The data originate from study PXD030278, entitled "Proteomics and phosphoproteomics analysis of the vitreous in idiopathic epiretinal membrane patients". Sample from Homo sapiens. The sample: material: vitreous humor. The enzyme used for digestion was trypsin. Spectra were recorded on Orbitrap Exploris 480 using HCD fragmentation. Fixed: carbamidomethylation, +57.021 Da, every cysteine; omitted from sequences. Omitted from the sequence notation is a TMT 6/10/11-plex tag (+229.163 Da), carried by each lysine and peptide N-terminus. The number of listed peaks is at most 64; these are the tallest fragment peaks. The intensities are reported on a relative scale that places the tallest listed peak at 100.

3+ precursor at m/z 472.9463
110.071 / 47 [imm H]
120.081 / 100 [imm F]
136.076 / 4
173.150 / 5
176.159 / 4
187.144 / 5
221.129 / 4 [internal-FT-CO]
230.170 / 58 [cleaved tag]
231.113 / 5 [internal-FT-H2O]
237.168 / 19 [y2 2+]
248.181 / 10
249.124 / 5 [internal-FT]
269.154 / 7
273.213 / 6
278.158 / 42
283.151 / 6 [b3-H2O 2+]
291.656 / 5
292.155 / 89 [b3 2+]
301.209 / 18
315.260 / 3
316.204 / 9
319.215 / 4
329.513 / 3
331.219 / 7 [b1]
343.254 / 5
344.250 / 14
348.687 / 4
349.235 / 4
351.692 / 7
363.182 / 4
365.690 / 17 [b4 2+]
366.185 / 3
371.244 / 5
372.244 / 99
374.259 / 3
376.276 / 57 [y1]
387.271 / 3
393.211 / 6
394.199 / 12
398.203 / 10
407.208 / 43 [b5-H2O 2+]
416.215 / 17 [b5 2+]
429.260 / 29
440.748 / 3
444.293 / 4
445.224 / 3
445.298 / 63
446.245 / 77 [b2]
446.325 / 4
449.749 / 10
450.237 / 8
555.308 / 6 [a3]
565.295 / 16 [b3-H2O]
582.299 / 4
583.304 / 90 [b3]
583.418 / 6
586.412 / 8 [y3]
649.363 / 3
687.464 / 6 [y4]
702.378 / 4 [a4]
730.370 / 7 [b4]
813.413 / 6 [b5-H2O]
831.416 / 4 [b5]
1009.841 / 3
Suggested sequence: TN[+0.9840]HFTIPK (0.99)
Chemical formula: C60[13C]8H107N13[15N]2O17
Calculated mass: 1415.8178 Da
Precursor error: -0.5 ppm
Backbone bonds with an ion: 7 of 7
Protein match: Interleukin-6 receptor subunit beta (IL6ST, P40189)
Residues: 69-76
Taxon: Homo sapiens
Observed mass: 1415.817 Da